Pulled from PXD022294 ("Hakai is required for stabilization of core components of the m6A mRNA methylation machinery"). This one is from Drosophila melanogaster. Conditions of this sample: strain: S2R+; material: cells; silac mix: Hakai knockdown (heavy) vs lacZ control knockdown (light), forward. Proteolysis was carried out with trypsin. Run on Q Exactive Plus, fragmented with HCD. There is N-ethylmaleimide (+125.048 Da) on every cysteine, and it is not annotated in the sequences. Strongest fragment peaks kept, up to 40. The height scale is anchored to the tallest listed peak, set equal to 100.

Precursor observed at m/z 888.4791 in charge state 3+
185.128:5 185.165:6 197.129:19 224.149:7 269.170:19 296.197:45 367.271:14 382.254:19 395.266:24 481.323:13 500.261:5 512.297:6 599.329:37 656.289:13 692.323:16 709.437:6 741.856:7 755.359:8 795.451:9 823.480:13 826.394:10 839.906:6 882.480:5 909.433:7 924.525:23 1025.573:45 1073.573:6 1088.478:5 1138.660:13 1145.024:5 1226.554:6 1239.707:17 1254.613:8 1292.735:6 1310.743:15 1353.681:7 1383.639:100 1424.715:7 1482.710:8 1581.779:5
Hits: {"SK[+8.0142]FEVPVSQEDVATLTTNDIVINK[+8.0142]": 0.99}
Modified residues: a heavy SILAC label on K2 and a heavy SILAC label on K24; Formula: C104[13C]12H191N25[15N]4O41; Precursor mass error: +4.4 ppm; Intensity explained: 61%; Cleavages seen: 16 of 23; From protein: Beag (beag, Q9VHH8); Protein positions: 280-303; Organism: Drosophila melanogaster; Measured neutral mass: 2662.415 Da; Order taken from the database: S1-K2, F3-E4, P6-V7, Q9-D11, D19-I20, N23-K24
Peak annotations: 1025.57 -> y9, 296.20 -> VPV internal, 599.33 -> b5, 924.53 -> y8, 382.25 -> y3, 197.13 -> VP internal, 269.17 -> y2, 1239.71 -> y11, 1310.74 -> y12, 1138.66 -> y10, 656.29 -> PVSQED internal, 481.32 -> y4, 823.48 -> y7, 795.45 -> b7, 1254.61 -> b11, 1353.68 -> b12, 1424.72 -> b13, 224.15 -> b2, 1073.57 -> y20-H2O^2, 512.30 -> K[+8.0142]FEV internal, 709.44 -> y6, 1292.74 -> y12-H2O, 500.26 -> b4, 882.48 -> b8